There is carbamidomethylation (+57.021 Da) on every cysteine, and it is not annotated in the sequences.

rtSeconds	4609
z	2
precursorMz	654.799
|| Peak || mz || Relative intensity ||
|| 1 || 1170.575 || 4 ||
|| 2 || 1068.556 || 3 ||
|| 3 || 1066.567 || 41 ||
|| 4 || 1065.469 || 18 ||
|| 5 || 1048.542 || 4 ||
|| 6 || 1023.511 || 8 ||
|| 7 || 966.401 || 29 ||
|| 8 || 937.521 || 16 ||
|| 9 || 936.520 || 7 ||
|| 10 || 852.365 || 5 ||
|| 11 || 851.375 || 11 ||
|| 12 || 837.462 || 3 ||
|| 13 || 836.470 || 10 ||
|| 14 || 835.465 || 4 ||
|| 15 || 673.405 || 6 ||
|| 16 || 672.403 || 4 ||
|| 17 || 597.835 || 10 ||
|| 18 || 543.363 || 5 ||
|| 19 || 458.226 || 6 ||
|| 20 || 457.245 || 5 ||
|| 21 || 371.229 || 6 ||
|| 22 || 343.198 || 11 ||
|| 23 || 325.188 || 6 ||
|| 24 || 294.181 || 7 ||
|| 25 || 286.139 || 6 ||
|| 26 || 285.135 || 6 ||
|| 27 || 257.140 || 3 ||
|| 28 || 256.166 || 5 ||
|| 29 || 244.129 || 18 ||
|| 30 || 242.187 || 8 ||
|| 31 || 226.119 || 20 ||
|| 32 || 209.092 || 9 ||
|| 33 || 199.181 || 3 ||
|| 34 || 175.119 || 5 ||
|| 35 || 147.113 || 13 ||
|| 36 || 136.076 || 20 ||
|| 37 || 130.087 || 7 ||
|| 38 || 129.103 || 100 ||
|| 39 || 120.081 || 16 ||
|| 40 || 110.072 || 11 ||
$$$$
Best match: DKVN(+0.98)CSFYFK [0.99]
Mods: deamidation on N4; Chemical formula: C60H85N13O18S; Calculated monoisotopic mass: 1307.5856 Da; Order not shown by the fragments: D1-K2, C5-F7
Explained peaks: y1-H2O (129.10), y7 (966.40), b2-H2O (226.12), immonium Y (136.08), y8 (1065.47), b2 (244.13), immonium F (120.08), y1 (147.11), b3 (343.20), y6 (851.38), y2 (294.18), y1-NH3 (130.09), b4 (458.23), b3-H2O (325.19), b7 (852.37), y3 (457.25)

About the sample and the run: Species sampled: Homo sapiens. The sample: strain: MCF7; material: cell line. The enzyme used for digestion was trypsin. Fragmentation mode: HCD.